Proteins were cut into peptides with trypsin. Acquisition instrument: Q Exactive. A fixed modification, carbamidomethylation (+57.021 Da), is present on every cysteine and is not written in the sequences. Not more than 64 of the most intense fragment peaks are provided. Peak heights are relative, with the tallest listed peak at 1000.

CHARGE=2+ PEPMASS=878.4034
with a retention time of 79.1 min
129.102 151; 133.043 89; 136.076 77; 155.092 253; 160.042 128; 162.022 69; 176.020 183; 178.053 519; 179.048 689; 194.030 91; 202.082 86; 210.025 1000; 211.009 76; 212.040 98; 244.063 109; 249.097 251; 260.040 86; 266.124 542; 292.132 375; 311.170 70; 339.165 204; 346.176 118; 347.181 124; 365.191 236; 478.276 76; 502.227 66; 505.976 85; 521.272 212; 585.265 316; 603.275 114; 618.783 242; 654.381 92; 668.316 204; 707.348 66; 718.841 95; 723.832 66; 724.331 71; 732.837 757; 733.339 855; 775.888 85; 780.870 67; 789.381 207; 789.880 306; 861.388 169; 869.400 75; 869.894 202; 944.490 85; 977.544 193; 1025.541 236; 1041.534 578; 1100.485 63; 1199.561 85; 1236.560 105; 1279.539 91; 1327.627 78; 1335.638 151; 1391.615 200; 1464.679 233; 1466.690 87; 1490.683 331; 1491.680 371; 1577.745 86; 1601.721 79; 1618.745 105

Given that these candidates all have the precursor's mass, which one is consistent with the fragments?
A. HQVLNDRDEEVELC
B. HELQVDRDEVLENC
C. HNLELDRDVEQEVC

A, namely HQVLNDRDEEVELC. Totals of matched b and y ions: 17 for A, 4 for B and 6 for C.

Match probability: 0.99
Interpreted peaks:
179.048: y1
292.132: y2
1391.615: y11
1490.683: y12
1618.745: y13
266.124: b2
365.191: b3
478.276: b4
707.348: b6
1236.560: b10
618.783: b10++
1335.638: b11
668.316: b11++
1464.679: b12
732.837: b12++
1577.745: b13
789.381: b13++
502.227: y4-H2O
1601.721: y13-NH3
249.097: b2-NH3
347.181: b3-H2O
723.832: b12-H2O++
724.331: b12-NH3++
780.870: b13-NH3++
869.400: prec-H2O++
869.894: prec-NH3++
133.043: imm. C(cam)
733.339: b12++ iso1
789.880: b13++ iso1
1491.680: y12 iso1